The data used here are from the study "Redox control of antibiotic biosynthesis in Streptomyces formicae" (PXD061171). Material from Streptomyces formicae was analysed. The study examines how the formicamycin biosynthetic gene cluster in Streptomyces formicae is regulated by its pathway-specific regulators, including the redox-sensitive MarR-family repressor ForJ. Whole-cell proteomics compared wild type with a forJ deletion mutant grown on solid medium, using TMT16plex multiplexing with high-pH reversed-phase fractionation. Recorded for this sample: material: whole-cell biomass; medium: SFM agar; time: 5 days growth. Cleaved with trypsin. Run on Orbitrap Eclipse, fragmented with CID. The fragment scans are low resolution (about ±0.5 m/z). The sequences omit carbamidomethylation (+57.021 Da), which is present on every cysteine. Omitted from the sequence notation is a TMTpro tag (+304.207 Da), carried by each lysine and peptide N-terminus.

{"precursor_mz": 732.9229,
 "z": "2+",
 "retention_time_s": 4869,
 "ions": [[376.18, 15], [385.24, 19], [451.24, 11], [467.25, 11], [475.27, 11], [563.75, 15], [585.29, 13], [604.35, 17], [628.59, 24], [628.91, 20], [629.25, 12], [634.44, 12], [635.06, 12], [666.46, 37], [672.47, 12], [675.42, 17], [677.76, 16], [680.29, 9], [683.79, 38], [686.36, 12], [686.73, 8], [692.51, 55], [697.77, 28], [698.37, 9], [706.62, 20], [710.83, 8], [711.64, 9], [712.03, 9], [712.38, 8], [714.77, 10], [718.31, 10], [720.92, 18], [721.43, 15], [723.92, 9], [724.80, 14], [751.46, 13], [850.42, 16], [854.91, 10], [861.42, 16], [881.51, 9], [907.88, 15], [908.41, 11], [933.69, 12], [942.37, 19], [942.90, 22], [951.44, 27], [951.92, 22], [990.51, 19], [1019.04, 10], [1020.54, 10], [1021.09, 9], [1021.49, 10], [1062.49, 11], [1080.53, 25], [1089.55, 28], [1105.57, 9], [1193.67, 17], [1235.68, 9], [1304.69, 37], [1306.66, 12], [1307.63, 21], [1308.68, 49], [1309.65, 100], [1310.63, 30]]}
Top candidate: AVEFVTELPR (confidence 0.99)
PTMs: only the fixed ones
Chemical formula: C61[13C]7H110N14[15N]2O19
Calculated mass: 1463.8309 Da
Error: +0.3 ppm
Explained intensity: 21%
Protein match: Long-chain-fatty-acid--CoA ligase (KY5_3519c, A0A291QAL3)
Position in protein: 509-518
Neutral mass: 1463.831 Da
Residues the ladder does not order: P9-R10
Identified fragments: 385.24 = y3+; 861.42 = y7+; 990.51 = y8+; 1089.55 = y9+; 376.18 = b1+; 475.27 = b2+; 604.35 = b3+; 751.46 = b4+; 850.42 = b5+; 951.44 = b6+; 1080.53 = b7+; 1193.67 = b8+; 1062.49 = b7-H2O+; 723.92 = precursor-H2O++